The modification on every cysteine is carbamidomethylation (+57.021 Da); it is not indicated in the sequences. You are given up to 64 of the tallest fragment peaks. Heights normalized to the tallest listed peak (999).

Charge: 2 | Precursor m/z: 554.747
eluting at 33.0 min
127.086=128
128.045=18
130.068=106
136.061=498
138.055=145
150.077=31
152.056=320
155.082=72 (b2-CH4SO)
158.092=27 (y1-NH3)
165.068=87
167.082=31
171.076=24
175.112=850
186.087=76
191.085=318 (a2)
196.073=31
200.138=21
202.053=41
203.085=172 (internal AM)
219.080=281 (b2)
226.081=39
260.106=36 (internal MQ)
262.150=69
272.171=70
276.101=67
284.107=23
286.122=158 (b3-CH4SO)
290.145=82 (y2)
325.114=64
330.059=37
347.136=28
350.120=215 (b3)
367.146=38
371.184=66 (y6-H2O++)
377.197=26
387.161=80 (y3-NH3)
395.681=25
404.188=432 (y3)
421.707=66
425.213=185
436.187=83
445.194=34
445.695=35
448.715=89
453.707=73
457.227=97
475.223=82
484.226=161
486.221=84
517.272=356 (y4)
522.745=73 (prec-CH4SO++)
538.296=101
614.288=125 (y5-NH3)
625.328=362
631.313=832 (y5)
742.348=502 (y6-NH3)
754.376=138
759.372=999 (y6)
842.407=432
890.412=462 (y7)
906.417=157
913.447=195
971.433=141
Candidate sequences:
* M(+15.99)AMQNLNDR, 0.70
* MAM(+15.99)QNLNDR, 0.25
The peaks do not settle the modification site.
Protein match: Keratin, type I cytoskeletal 20 (KRT20, P35900)
Species: Homo sapiens
Precursor neutral mass: 1107.479 Da

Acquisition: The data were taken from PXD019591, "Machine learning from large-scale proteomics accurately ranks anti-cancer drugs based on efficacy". Taxon: Homo sapiens. The sample: material: cancer cell line. The protease used was trypsin. The peptides were measured on Q Exactive Plus.